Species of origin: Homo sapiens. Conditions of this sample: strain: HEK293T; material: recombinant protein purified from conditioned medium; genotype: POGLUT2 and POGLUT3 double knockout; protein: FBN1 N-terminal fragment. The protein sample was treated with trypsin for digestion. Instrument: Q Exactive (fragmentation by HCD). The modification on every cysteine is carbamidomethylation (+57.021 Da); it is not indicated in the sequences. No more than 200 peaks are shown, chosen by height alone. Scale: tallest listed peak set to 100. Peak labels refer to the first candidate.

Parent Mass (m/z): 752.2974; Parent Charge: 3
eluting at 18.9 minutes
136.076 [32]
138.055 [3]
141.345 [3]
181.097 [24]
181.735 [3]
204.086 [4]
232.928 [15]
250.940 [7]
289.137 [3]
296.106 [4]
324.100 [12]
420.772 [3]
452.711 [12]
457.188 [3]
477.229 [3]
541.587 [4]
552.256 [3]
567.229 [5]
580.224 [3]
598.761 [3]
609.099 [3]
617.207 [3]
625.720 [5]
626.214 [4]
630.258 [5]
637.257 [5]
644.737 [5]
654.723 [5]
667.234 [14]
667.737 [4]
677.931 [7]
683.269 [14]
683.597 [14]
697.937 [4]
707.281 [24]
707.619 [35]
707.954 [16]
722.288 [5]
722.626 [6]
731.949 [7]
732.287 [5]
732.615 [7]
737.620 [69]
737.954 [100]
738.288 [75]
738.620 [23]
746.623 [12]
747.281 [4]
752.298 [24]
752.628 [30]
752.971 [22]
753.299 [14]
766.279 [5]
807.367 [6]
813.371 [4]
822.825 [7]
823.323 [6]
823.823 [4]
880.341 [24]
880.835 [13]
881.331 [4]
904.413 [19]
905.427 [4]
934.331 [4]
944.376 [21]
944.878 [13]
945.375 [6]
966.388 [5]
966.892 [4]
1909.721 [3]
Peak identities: 136.08: Imm-Y; 296.11: a2+; 324.10: b2+; 452.71: y8++; 477.23: y4+; 567.23: b4+; 617.21: b9-NH3++; 625.72: b9++; 637.26: y5+; 667.23: b10-H2O++; 667.74: b10-H2O++ 13C; 746.62: p-NH3+++; 752.30: p+++; 752.63: p+++ 13C; 807.37: y7+; 904.41: y8+; 966.39: y16++; 966.89: y16++ 13C; 1909.72: b15+
Peptide call: YCKDINECETPGICMNGR plus a calcium ion in place of two protons (+37.947 Da), site not determined
Chance of being right: 0.40
Measured neutral mass: 2253.870 Da